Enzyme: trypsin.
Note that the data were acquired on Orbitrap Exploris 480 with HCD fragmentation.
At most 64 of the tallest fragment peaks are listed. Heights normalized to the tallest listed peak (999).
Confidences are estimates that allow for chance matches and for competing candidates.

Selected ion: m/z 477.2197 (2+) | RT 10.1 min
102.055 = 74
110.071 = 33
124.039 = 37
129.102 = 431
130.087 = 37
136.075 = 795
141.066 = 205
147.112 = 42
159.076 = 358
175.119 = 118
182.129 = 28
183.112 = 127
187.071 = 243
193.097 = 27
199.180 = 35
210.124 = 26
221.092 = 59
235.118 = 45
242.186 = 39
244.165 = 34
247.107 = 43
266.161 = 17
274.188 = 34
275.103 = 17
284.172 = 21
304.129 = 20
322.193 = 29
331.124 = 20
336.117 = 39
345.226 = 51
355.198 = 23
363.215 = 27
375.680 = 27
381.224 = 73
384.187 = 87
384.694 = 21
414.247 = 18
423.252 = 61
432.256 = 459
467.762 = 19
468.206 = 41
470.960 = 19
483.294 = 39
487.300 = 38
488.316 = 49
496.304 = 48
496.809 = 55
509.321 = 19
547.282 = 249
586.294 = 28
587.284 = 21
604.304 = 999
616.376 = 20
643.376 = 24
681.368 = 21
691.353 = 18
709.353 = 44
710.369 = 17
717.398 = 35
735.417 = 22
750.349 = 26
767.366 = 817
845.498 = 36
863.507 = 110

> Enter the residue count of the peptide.
Residues: 9.

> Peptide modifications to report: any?
No.

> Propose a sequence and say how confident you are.
GEYGDSAVR 0.99

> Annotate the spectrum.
{"imm E": 102.055, "imm Y": 136.075, "a2": 159.076, "y1": 175.119, "b2": 187.071, "internal-YG-28": 193.097, "internal-YG": 221.092, "y2": 274.188, "internal-GDSA": 331.124, "internal-YGD": 336.117, "y3": 345.226, "y7^2": 384.187, "y4-18": 414.247, "y4": 432.256, "y5": 547.282, "y6-18": 586.294, "y6-17": 587.284, "y6": 604.304, "y7": 767.366}

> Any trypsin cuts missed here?
Zero.